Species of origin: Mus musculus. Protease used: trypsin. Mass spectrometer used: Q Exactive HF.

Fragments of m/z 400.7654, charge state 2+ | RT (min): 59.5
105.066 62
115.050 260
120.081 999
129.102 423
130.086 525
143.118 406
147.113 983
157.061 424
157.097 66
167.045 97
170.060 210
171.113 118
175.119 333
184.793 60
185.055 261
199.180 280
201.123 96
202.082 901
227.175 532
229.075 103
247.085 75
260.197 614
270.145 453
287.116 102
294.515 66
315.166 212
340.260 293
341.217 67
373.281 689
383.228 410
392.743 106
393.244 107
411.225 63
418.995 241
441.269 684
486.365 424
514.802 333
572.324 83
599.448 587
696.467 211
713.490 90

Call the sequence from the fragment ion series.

Converting the precursor at m/z 400.7654 (2+) to neutral mass gives 799.516 Da.

y ions, from the C-terminus, starting at water plus a proton (19.018):
y1 147.113: +128.095 = K
y2 260.197: +113.084 = L/I
y3 373.281: +113.084 = L/I
y4 486.365: +113.084 = L/I
y5 599.448: +113.083 = L/I
y6 713.490: +114.042 = N
MH+ minus the last y ion: 87.03 = S

b fragments, read from the N-terminus, starting with one proton (1.007):
b2 202.082: +201.075 = a gap, perhaps N + S
b3 315.166: +113.084 = L/I

The peptide assignment is SNLLLLK, for which the calculated mass is 799.517 Da. These steps cannot tell L from I.

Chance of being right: 0.98
Annotated peaks:
- 147.113: y1
- 202.082: b2
- 373.281: y3
- 260.197: y2
- 599.448: y5
- 227.175: int. LL
- 130.086: y1-NH3
- 486.365: y4
- 129.102: y1-H2O
- 340.260: int. LLL
- 199.180: int. LL-CO
- 185.055: b2-NH3
- 315.166: b3
- 696.467: y6-NH3
- 713.490: y6
- 341.217: int. NLL
- 411.225: b4-NH3